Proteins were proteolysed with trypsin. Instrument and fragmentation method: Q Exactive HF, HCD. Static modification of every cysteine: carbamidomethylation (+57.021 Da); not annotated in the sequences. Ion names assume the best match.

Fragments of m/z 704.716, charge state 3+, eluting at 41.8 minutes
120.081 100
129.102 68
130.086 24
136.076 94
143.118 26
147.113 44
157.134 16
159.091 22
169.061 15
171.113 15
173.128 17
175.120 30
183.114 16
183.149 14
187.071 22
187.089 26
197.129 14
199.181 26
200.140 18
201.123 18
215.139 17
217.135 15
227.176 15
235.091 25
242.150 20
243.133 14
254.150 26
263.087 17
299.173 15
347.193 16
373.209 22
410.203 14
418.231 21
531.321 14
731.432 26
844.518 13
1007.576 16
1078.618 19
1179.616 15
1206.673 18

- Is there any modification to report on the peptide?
  No, none to report.

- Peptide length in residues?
  Length: 19 residues.

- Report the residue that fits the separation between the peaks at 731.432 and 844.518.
  A residue mass of 113.084, that of leucine or isoleucine (L/I), matches the observed gap of 113.086.

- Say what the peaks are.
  {"y1 +K": 147.11, "y3 +AE": 347.19, "y4 +A": 418.23, "y5 +L": 531.32, "y7 +SL": 731.43, "y8 +L": 844.52, "y9 +Y": 1007.58, "y10 +A": 1078.62, "y11 +Q": 1206.67, "b2 +EG": 187.07, "y1-H2O": 129.10, "y1-NH3": 130.09, "b2-H2O": 169.06, "b4-H2O": 410.20, "GIQ internal": 299.17, "immonium Y": 136.08}

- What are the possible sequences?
  EGIQLEVHQAYLSLLAAEK
Conf.: 0.99

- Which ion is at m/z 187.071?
  m/z 187.071 is due to b2, that is, the first 2 residues (EG), charge 1+.

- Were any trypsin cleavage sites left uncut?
  Missed cleavages: none.